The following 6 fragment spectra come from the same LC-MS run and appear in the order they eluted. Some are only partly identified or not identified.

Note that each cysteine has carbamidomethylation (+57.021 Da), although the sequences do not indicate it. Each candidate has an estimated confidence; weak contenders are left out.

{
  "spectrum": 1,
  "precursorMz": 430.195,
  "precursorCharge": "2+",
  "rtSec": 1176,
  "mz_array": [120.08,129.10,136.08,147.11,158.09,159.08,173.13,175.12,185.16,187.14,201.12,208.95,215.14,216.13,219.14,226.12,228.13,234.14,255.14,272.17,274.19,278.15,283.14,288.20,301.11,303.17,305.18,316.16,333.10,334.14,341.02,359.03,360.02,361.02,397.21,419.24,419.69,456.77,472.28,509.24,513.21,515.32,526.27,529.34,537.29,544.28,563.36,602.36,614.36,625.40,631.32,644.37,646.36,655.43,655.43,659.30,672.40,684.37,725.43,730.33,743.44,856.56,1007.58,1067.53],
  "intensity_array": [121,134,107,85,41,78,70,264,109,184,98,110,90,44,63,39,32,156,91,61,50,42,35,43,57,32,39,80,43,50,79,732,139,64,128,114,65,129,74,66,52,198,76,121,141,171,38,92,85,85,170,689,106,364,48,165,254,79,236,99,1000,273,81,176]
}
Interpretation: (ac)-SADFYSK
Confidence: highly likely, 90%
Matched intensity: 13%; Bonds covered: 5 of 6; Stretches of unproven order: S1-A2
Fragment assignments: 147.11 (y1); 234.14 (y2); 397.21 (y3); 544.28 (y4); 659.30 (y5); 129.10 (y1-H2O); 216.13 (y2-H2O); 526.27 (y4-H2O); 120.08 (Imm-F); 136.08 (Imm-Y)

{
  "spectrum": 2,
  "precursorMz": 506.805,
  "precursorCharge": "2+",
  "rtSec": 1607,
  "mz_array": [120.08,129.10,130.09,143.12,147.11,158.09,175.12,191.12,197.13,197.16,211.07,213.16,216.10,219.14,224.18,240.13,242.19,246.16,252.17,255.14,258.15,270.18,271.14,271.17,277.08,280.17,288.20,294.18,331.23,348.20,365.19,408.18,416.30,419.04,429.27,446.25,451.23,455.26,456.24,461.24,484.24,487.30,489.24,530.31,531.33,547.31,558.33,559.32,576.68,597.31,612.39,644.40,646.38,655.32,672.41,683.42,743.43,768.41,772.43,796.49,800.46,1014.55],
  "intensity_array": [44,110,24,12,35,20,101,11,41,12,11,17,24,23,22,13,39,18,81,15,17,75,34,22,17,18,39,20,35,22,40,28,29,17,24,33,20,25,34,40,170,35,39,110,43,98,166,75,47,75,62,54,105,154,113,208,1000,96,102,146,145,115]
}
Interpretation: no reliable match

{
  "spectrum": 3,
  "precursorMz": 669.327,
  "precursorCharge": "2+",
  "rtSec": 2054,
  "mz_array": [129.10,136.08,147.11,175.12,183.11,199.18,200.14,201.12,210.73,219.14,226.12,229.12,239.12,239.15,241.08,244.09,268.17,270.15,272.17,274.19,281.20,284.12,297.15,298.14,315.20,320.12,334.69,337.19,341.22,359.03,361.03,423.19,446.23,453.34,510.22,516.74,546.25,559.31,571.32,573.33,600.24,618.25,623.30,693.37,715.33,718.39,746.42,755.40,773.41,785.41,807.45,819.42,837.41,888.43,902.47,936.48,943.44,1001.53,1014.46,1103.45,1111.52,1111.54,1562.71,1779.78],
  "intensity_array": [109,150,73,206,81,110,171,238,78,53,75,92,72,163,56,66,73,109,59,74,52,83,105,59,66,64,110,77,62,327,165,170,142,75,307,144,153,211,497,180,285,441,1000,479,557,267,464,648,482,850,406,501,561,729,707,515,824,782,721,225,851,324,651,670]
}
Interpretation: no peptide assigned

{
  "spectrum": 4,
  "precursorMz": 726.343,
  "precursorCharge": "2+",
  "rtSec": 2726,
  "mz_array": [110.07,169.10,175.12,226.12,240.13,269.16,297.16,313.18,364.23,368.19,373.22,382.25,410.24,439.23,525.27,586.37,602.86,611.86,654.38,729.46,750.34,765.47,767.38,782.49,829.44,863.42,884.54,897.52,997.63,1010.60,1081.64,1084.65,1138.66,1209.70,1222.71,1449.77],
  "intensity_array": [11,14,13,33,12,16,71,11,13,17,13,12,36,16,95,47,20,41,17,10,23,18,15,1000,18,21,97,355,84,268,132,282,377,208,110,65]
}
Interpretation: not identified

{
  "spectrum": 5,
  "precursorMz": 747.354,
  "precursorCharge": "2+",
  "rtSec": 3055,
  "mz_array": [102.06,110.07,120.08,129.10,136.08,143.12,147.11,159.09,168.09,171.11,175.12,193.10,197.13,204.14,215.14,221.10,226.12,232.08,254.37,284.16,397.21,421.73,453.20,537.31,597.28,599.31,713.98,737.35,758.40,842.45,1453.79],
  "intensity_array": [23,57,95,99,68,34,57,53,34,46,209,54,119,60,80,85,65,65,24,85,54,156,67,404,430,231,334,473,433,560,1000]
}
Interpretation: unknown

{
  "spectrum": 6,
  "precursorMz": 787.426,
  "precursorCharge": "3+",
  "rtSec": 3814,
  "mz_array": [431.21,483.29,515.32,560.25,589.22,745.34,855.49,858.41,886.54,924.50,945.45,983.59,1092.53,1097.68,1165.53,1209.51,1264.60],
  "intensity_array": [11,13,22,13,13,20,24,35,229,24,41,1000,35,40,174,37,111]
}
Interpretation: not identified

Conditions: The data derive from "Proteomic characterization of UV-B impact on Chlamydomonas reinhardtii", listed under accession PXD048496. The sample derives from Chlamydomonas reinhardtii. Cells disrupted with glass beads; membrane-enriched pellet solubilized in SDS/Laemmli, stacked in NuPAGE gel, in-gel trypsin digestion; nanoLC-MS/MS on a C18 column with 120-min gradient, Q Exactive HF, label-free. Experimental condition: material: cells, membrane-enriched pellet; treatment: UV-B; time: 16 h; medium: High Salt Medium. Proteolysis was carried out with trypsin. The measurements were made on Q Exactive HF.